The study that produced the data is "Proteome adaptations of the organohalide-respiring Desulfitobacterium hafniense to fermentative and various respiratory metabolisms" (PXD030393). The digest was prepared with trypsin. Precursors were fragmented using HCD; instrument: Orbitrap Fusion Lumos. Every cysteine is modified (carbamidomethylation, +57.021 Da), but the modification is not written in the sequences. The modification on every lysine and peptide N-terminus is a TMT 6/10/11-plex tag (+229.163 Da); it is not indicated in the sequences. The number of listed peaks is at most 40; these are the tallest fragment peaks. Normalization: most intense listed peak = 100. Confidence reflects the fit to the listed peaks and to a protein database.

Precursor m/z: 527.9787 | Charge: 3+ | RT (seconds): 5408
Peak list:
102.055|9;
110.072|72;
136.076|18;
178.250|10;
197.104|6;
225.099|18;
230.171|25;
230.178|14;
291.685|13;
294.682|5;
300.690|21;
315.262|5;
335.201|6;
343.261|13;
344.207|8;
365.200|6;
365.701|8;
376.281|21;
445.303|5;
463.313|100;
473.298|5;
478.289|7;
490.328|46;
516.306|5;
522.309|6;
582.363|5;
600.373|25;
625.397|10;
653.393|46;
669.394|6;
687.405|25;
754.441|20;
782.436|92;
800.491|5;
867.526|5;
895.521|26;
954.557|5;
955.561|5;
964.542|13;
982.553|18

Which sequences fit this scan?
{"LFYELSHSK": "secure"}

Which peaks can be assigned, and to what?
463.313,y2
782.436,b4
110.072,imm. H
653.393,b3
490.328,b2
895.521,b5
600.373,y3
687.405,y4
230.171,tag ion
300.690,y3++
376.281,y1
754.441,a4
982.553,b6
136.076,imm. Y
225.099,int. SH
964.542,b6-H2O
343.261,b1
291.685,y3-H2O++
625.397,a3
102.055,imm. E
344.207,y4++
669.394,y4-H2O
197.104,int. SH-CO
335.201,y4-H2O++
445.303,y2-H2O
582.363,y3-H2O
867.526,a5
955.561,a6 isotope
954.557,a6
800.491,y5
315.262,a1